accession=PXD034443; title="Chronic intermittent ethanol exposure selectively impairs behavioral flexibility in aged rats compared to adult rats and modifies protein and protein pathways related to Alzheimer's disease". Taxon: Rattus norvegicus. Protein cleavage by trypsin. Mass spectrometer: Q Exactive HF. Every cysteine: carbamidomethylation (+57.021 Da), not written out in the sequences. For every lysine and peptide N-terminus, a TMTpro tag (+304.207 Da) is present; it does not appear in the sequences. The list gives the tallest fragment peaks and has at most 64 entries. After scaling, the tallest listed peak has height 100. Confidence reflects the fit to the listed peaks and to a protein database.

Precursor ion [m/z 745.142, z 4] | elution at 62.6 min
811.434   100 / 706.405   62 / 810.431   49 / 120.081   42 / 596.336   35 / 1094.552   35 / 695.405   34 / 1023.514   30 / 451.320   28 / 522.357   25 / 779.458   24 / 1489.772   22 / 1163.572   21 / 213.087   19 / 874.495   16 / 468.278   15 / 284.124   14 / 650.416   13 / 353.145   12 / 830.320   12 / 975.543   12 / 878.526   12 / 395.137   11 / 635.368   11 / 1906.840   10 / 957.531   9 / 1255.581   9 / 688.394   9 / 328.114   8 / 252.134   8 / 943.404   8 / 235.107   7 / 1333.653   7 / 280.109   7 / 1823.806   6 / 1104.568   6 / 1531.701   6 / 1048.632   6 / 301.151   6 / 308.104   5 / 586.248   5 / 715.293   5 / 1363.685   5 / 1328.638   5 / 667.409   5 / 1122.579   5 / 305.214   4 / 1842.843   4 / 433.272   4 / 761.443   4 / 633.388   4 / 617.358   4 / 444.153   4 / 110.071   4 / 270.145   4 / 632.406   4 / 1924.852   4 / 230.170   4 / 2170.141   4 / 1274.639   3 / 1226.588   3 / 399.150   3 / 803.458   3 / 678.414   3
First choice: QTTAPATM(+15.99)STAASGTTMGLVEQAK - very strong, 99%
Chemical formula: C112[13C]14H215N29[15N]4O44S2; Calculated mass: 2976.5393 Da; Explained intensity: 35%; Bond coverage: 13 of 23; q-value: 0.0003; Protein match: Calcium/calmodulin-dependent protein kinase type II subunit beta (Camk2b, P08413); Residues: 319-342; Taxon: Rattus norvegicus
Matched peaks: y1 at 451.320, y2 at 522.357, y3 at 650.416, y4 at 779.458, y5 at 878.526, y7 at 1048.632, b1 at 433.272, b3 at 635.368, b4 at 706.405, b5 at 803.458, b6 at 874.495, b7 at 975.543, b8 at 1122.579, y3-18 at 632.406, y3-17 at 633.388, y4-18 at 761.443, y21-17^2 at 1163.572, b3-18 at 617.358, b4-18 at 688.394, b7-18 at 957.531, b8-18 at 1104.568, b11-18 at 1363.685, a4 at 678.414, int(TAP-18) at 252.134, int(TAP) at 270.145, intact tag at 305.214
Looks chimeric with: M(+15.99)EDEEQLAHQYETIIDECGHGR, 4+, precursor 745.84. Ions: y5 at 586.248, y6 at 715.293, y7 at 830.320, y8 at 943.404, b10 at 1531.701, b12 at 1823.806, b13 at 1924.852